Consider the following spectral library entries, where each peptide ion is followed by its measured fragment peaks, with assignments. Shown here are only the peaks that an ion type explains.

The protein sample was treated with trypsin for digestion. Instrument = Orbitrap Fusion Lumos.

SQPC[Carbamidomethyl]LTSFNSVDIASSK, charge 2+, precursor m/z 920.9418
129.102|8% "y1-H2O";130.086|4% "y1-NH3";133.043|3% "Imm-C(cam)";
147.112|8% "y1";198.086|4% "b2-H2O";199.071|3% "b2-NH3";
216.098|28% "b2";230.095|37% "internal PC[Carbamidomethyl]-CO";234.143|12% "y2";
258.090|100% "internal PC[Carbamidomethyl]";321.177|19% "y3";357.161|4% "internal C[Carbamidomethyl]LT-H2O";
371.173|40% "internal PC[Carbamidomethyl]L";375.168|6% "internal C[Carbamidomethyl]LT";392.213|33% "y4";
416.177|7% "internal NSVD";472.221|18% "internal PC[Carbamidomethyl]LT";505.298|25% "y5";
559.255|4% "internal PC[Carbamidomethyl]LTS";620.319|27% "y6";719.393|9% "y7";
804.387|4% "y15-H2O++";804.873|4% "y15-NH3++";806.426|19% "y8";
903.452|6% "y9-NH3";1067.540|24% "y10";1136.552|5% "y11-H2O";
1154.564|42% "y11";1237.587|5% "y12-H2O";1255.613|58% "y12";
1350.705|4% "y13-H2O";1368.703|29% "y13";1528.709|5% "y14";
1625.783|23% "y15"
Match probability: 0.99

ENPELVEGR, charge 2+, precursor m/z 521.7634
102.055|4% "a1";175.119|2% "y1";199.107|9% "internal PE-CO";
216.097|2% "a2";226.082|13% "b2-H2O";227.065|3% "b2-NH3";
227.103|16% "internal PE";232.140|11% "y2";244.092|6% "b2";
323.135|3% "b3-H2O";324.119|1% "b3-NH3";340.186|7% "internal PEL";
361.182|14% "y3";439.255|1% "internal PELV";452.176|5% "b4-H2O";
453.162|2% "b4-NH3";460.251|24% "y4";568.297|1% "internal PELVE";
573.334|40% "y5";684.365|6% "y6-H2O";702.377|23% "y6";
781.417|7% "y7-H2O";782.406|1% "y7-NH3";799.429|100% "y7"
Match probability: 0.99

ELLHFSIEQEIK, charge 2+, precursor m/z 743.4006
102.055|11% "a1";110.071|34% "Imm-H";120.081|38% "Imm-F";
129.102|19% "y1-H2O";130.086|10% "y1-NH3";147.113|23% "y1";
215.139|22% "a2";243.134|23% "b2";260.197|22% "y2";
465.283|12% "a4";475.265|15% "b4-H2O";493.276|25% "b4";
517.303|9% "y4";640.344|17% "b5";646.338|12% "y5";
727.378|9% "b6";734.401|23% "p-H2O++";822.449|15% "b7-H2O";
846.456|52% "y7";951.495|10% "b8-H2O";969.504|17% "b8";
993.524|80% "y8";1097.561|16% "b9";1130.584|100% "y9";
1208.598|12% "b10-H2O";1226.603|25% "b10";1243.667|27% "y10"
Match probability: 0.99

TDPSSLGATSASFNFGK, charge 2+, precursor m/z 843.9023
120.081|7% "Imm-F";129.102|6% "y1-H2O";147.113|5% "y1";
157.097|19% "internal PS-CO";167.081|15% "internal PS-H2O";173.128|6% "internal SL-CO";
185.092|33% "internal PS";189.087|7% "a2";201.123|4% "internal SL";
204.134|20% "y2";217.081|10% "b2";254.113|55% "internal PSS-H2O";
262.119|8% "internal FN";272.124|28% "internal PSS";349.147|4% "internal SFN";
351.202|27% "y3";383.156|4% "b4-H2O";385.208|8% "internal PSSL";
448.220|11% "y4-NH3";465.246|36% "y4";470.186|8% "b5-H2O";
488.198|9% "b5";513.268|5% "internal PSSLGA";583.271|15% "b6-H2O";
601.283|10% "b6";612.314|25% "y5";658.304|4% "b7";
682.324|7% "y6-NH3";699.346|35% "y6";711.329|4% "b8-H2O";
729.337|5% "b8";770.381|22% "y7";840.395|4% "y8-NH3";
857.414|35% "y8";941.438|5% "y9-NH3";958.462|47% "y9";
1029.499|26% "y10";1068.504|17% "y11-H2O";1086.520|100% "y11";
1199.603|23% "y12";1286.635|18% "y13";1373.668|15% "y14";
1452.707|7% "y15-H2O";1470.719|25% "y15"
Match probability: 0.99